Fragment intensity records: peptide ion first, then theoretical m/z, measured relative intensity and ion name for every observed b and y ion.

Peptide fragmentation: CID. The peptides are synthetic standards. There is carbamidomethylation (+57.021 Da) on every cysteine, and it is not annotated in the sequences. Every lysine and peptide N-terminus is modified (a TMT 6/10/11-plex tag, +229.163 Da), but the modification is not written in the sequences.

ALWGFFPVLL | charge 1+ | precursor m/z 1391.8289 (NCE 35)
414.291 5 = b2
441.307 1 = y4
600.371 11 = b3
657.392 15 = b4
792.465 2 = y7
804.461 46 = b5
951.529 100 = b6
978.545 3 = y8
1048.582 7 = b7
1091.629 3 = y9
1147.650 45 = b8
1260.734 68 = b9

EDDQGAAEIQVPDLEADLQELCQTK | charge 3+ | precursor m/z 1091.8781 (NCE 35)
359.213 2 = b1
376.276 20 = y1
474.240 2 = b2
477.323 14 = y2
568.303 2 = y7^2
589.267 3 = b3
605.382 8 = y3
624.845 4 = y8^2
682.358 1 = y9^2
717.325 5 = b4
717.877 4 = y10^2
765.413 28 = y4
774.347 5 = b5
782.398 3 = y11^2
838.940 2 = y12^2
845.384 16 = b6
878.497 19 = y5
896.453 3 = y13^2
916.421 12 = b7
944.980 67 = y14^2
994.514 21 = y15^2
1007.539 17 = y6
1045.464 23 = b8
1058.543 25 = y16^2
1115.085 7 = y17^2
1135.598 13 = y7
1158.548 22 = b9
1179.607 5 = y18^2
1215.125 6 = y19^2
1248.682 3 = y8
1250.644 2 = y20^2
1279.155 2 = y21^2
1286.606 25 = b10
1363.709 5 = y9
1385.675 100 = b11
1400.697 3 = y23^2
1434.746 5 = y10
1482.727 1 = b12
1563.789 4 = y11
1597.754 3 = b13
1676.873 2 = y12
1710.838 5 = b14
1839.881 3 = b15
1888.952 14 = y14
1910.918 2 = b16

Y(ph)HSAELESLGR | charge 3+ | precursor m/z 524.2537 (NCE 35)
175.119 3 = y1
232.140 5 = y2
305.633 23 = b2^2
337.695 3 = y6^2
345.224 8 = y3
349.149 35 = b3^2
384.668 28 = b4^2
402.217 4 = y7^2
432.257 45 = y4
437.735 1 = y8^2
449.189 100 = b5^2
473.200 8 = b1
481.251 7 = y9^2
505.731 69 = b6^2
549.781 4 = y10^2
561.299 62 = y5
570.252 38 = b7^2
610.259 18 = b2
613.768 7 = b8^2
670.310 1 = b9^2
674.383 49 = y6
697.291 2 = b3
698.821 4 = b10^2
768.328 3 = b4
803.426 36 = y7
874.463 14 = y8
897.371 6 = b5
961.495 4 = y9

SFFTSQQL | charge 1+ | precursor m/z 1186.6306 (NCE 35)
464.271 16 = b2
576.299 1 = y5
611.339 36 = b3
712.387 35 = b4
723.367 2 = y6
799.419 28 = b5
870.436 2 = y7
927.477 60 = b6
1055.536 100 = b7

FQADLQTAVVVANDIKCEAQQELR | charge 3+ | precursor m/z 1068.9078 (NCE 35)
377.239 13 = b1
417.246 2 = y3
505.297 22 = b2
517.240 10 = y8^2
545.304 8 = y4
576.334 14 = b3
673.363 7 = y5
691.361 100 = b4
695.869 11 = y9^2
744.400 36 = y6
752.411 94 = y10^2
804.445 31 = b5
809.925 13 = y11^2
866.946 15 = y12^2
873.442 10 = y7
902.465 20 = y13^2
932.504 27 = b6
951.999 20 = y14^2
1001.533 17 = y15^2
1033.552 42 = b7
1051.067 11 = y16^2
1086.586 29 = y17^2
1104.589 23 = b8
1137.110 19 = y18^2
1166.640 5 = b17^2
1201.139 17 = y19^2
1203.657 29 = b9
1231.162 31 = b18^2
1257.681 91 = y20^2
1266.680 15 = b19^2
1302.725 20 = b10
1315.194 25 = y21^2
1330.710 17 = b20^2
1350.713 28 = y22^2
1390.731 15 = y9
1394.739 7 = b21^2
1401.794 18 = b11
1414.742 27 = y23^2
1459.260 30 = b22^2
1472.831 7 = b12
1503.815 14 = y10
1515.802 48 = b23^2
1586.874 4 = b13
1618.842 8 = y11
1701.901 23 = b14
1732.885 14 = y12
1803.922 17 = y13
1814.985 4 = b15
1902.990 8 = y14

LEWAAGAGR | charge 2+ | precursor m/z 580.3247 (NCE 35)
175.119 7 = y1
232.140 2 = y2
303.178 2 = y3
343.254 46 = b1
344.680 6 = y7^2
360.199 11 = y4
431.236 18 = y5
472.297 87 = b2
502.273 30 = y6
658.376 33 = b3
688.353 100 = y7
729.413 54 = b4
800.450 48 = b5
817.395 74 = y8
857.472 36 = b6
928.509 33 = b7
985.530 32 = b8

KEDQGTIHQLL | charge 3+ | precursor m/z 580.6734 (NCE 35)
373.245 3 = y3
416.252 23 = b3^2
510.303 7 = y4
559.316 17 = b6^2
615.858 53 = b7^2
684.388 100 = b8^2
748.417 13 = b9^2

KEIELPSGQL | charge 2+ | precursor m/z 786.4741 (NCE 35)
317.182 1 = y3
501.267 36 = y5
536.344 19 = b5^2
584.871 11 = b6^2
587.428 5 = b1
614.351 14 = y6
628.387 11 = b7^2
656.897 9 = b8^2
716.471 8 = b2
720.927 100 = b9^2
829.555 9 = b3
856.477 1 = y8
958.597 36 = b4
1071.681 71 = b5
1255.766 2 = b7
1312.788 4 = b8

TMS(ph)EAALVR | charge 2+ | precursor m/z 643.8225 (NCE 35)
229.658 2 = y4^2
274.187 15 = y2
329.698 1 = y6^2
331.218 20 = b1
387.271 44 = y3
413.197 3 = y7^2
458.309 67 = y4
462.258 22 = b2
478.717 1 = y8^2
529.346 99 = y5
629.257 17 = b3
658.388 100 = y6
758.299 19 = b4
825.387 8 = y7
829.336 38 = b5
900.374 38 = b6
956.427 7 = y8
1013.458 34 = b7
1112.526 52 = b8